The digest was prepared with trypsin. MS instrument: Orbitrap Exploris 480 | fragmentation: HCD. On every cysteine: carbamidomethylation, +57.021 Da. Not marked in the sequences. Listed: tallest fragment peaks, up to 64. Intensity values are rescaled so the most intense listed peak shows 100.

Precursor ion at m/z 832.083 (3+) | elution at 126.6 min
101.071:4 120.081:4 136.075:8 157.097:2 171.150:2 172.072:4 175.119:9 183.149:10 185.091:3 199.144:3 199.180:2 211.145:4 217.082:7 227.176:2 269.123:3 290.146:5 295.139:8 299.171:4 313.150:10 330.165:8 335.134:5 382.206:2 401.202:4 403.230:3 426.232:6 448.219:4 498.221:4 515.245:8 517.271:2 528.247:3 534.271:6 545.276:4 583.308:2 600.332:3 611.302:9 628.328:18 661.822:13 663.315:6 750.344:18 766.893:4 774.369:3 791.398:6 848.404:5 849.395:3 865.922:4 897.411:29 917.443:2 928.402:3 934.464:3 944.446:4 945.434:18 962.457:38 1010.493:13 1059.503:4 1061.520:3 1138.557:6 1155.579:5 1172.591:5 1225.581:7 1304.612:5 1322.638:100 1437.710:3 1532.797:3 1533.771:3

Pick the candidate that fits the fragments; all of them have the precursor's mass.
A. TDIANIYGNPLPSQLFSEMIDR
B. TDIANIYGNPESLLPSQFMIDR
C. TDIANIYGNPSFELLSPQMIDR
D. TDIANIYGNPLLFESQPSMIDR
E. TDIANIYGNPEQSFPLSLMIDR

Best fit: A
Ion types: b and y; matched: 22 for A, 15 for B, 15 for C, 18 for D and 15 for E.

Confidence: 0.99
Fragment ions: y11 at 1322.638, b9 at 962.457, y7 at 897.411, b6 at 628.328, y6 at 750.344, b9-NH3 at 945.434, y8 at 1010.493, y11 2+ at 661.822, PSQ internal at 313.150, PL-CO internal at 183.149, b6-NH3 at 611.302, y1 at 175.119, b3 at 330.165, b5 at 515.245, immonium Y at 136.075, PSQ-H2O internal at 295.139, b2 at 217.082, y10 at 1225.581, y4 at 534.271, y9 at 1138.557, b7 at 791.398, LPSQ internal at 426.232, y5 at 663.315, b11 at 1172.591, YGN internal at 335.134, y2 at 290.146, b4 at 401.202, immonium Q at 101.071, b5-NH3 at 498.221, y13 2+ at 766.893, GN internal at 172.072, NIYG internal at 448.219, IAN internal at 299.171, b10 at 1059.503, PL internal at 211.145, b9-H2O at 944.446, immonium F at 120.081, a9 at 934.464, GNP internal at 269.123, b7-NH3 at 774.369, y3 at 403.230, PS internal at 185.091, a6 at 600.332, PS-CO internal at 157.097, GNPL internal at 382.206